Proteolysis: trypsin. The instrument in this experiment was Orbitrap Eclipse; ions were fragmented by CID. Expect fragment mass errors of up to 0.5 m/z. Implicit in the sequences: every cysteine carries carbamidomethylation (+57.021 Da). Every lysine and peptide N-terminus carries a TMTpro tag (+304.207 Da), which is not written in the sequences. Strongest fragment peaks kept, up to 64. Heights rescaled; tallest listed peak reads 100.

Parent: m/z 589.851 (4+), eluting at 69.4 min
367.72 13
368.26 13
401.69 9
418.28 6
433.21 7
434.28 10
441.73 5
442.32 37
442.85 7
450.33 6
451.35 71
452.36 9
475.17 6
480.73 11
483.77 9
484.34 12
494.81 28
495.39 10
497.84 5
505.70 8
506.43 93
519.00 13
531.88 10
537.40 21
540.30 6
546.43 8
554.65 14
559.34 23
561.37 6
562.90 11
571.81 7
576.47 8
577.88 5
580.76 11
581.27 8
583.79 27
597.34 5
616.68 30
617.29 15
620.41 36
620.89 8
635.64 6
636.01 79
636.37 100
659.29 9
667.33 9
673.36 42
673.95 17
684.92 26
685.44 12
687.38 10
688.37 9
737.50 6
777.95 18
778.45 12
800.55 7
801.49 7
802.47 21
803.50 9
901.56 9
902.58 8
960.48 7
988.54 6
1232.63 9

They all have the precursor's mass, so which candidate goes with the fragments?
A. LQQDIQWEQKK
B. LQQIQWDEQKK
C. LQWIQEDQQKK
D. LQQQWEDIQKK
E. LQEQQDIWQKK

Answer: D (LQQQWEDIQKK). Ion matches (b and y): 9 for A, 7 for B, 5 for C, 15 for D and 9 for E.

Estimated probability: 99%
Peaks accounted for: 506.43 y(3) 2+; 451.35 y(1); 673.36 b(8) 2+; 442.32 y(2) 2+; 620.41 y(5) 2+; 616.68 b(7) 2+; 494.81 b(5) 2+; 684.92 y(6) 2+; 559.34 b(6) 2+; 802.47 b(4); 777.95 y(7) 2+; 562.90 y(4) 2+; 434.28 y(1)-NH3; 1232.63 b(7); 803.50 b(4) iso1; 452.36 y(1) iso1; 546.43 b(2); 737.50 b(9) 2+; 988.54 b(5); 418.28 b(1)